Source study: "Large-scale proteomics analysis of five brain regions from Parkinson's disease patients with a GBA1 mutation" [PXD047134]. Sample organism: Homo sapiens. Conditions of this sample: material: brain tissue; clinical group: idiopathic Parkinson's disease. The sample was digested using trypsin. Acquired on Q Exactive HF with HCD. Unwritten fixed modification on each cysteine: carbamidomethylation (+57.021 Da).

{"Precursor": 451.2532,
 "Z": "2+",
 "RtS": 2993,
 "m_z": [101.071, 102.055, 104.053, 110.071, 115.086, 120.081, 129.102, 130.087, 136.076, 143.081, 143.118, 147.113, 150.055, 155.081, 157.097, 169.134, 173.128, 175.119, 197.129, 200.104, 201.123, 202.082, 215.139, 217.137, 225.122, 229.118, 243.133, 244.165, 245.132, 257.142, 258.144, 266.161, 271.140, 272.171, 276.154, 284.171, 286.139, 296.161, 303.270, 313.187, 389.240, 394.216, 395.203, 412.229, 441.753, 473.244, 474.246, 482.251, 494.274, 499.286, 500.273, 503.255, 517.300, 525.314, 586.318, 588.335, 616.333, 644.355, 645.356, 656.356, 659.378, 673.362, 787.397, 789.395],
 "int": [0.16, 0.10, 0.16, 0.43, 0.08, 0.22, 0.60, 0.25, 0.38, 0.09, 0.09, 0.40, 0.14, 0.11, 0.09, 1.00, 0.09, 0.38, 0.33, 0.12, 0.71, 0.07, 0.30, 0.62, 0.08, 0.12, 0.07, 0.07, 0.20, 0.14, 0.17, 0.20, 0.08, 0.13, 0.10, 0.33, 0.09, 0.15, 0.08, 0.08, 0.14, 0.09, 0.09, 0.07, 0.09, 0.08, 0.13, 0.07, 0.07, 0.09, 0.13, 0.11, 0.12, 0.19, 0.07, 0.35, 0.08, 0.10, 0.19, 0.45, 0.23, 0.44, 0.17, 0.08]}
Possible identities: {"ELAAQLEK": 0.99}
Modifications: none | Chemical formula: C39H68N10O14 | Monoisotopic mass: 900.4916 Da | Intensity explained: 28% | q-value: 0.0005 | Protein match: Guanylate-binding protein 1 (GBP1, P32455) | Residues: 383-390 | Measured neutral mass: 900.492 Da
Annotation: 147.11 -> y1, 276.15 -> y2, 389.24 -> y3, 517.30 -> y4, 588.34 -> y5, 659.38 -> y6, 243.13 -> b2, 129.10 -> y1-H2O, 130.09 -> y1-NH3, 258.14 -> y2-H2O, 499.29 -> y4-H2O, 500.27 -> y4-NH3, 225.12 -> b2-H2O, 296.16 -> b3-H2O, 102.06 -> a1, 215.14 -> a2, 271.14 -> int(AAQ), 313.19 -> int(AQL), 101.07 -> Q immonium
Likely co-fragmented peptide: LMMLQHK (2+, m/z 450.74): 245.13 -> b2, 284.17 -> y2, 412.23 -> y3, 525.31 -> y4, 656.36 -> y5, 787.40 -> y6